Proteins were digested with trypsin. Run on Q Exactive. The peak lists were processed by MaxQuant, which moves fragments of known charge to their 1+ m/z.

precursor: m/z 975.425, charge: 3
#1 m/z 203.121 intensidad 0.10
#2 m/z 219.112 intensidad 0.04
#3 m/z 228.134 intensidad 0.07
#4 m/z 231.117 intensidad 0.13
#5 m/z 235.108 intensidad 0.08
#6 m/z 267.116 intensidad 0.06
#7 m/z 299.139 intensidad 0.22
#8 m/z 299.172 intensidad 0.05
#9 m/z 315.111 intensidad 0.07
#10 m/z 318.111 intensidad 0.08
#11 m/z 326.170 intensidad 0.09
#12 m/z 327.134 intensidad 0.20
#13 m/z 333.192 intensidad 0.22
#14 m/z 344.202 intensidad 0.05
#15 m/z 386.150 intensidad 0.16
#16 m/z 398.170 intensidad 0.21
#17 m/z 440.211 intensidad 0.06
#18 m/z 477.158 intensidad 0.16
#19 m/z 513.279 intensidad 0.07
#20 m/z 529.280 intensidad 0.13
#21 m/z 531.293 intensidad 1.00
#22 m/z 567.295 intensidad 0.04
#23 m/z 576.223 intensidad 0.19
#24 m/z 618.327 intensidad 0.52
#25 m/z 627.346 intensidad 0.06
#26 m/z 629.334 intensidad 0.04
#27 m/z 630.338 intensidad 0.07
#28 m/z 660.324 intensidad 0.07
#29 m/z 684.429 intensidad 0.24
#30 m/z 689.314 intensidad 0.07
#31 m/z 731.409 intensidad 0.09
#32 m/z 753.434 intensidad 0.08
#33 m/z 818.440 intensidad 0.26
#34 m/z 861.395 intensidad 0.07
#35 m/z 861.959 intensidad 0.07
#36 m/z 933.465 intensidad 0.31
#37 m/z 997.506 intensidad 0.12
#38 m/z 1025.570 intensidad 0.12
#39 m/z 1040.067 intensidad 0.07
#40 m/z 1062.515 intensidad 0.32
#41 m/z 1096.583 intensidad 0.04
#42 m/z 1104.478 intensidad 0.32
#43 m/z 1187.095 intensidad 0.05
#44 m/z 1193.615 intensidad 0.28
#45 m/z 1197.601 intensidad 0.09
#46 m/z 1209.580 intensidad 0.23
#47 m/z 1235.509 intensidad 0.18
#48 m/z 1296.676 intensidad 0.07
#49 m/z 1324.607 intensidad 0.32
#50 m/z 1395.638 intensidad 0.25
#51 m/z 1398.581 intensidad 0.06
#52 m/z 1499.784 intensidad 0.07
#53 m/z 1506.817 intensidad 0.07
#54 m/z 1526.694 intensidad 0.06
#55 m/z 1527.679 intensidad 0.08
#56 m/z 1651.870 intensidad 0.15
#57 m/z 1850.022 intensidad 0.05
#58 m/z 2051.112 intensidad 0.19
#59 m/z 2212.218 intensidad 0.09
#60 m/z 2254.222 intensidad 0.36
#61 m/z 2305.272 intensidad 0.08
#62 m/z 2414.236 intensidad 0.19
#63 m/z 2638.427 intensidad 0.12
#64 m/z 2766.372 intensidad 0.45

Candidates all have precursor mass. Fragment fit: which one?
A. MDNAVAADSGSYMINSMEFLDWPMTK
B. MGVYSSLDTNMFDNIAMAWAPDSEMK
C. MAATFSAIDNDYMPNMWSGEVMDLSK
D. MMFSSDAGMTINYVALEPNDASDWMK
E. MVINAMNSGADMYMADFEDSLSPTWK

E: MVINAMNSGADMYMADFEDSLSPTWK. Matching the b and y ions to the spectrum gives 0 for A, 0 for B, 0 for C, 0 for D and 19 for E.

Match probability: 0.99
Explained peaks:
m/z 203.121: a2
m/z 228.134: internal IN
m/z 231.117: b2
m/z 299.172: internal INA
m/z 318.111: internal ADM
m/z 333.192: y2
m/z 344.202: b3
m/z 513.279: y4-H2O
m/z 529.280: b5
m/z 531.293: y4
m/z 618.327: y5
m/z 660.324: b6
m/z 689.314: y12-H2O^2
m/z 731.409: y6
m/z 818.440: y7
m/z 861.395: b8
m/z 933.465: y8
m/z 1062.515: y9
m/z 1104.478: b11
m/z 1209.580: y10
m/z 1235.509: b12
m/z 1324.607: y11
m/z 1395.638: y12
m/z 1398.581: b13
m/z 1526.694: y13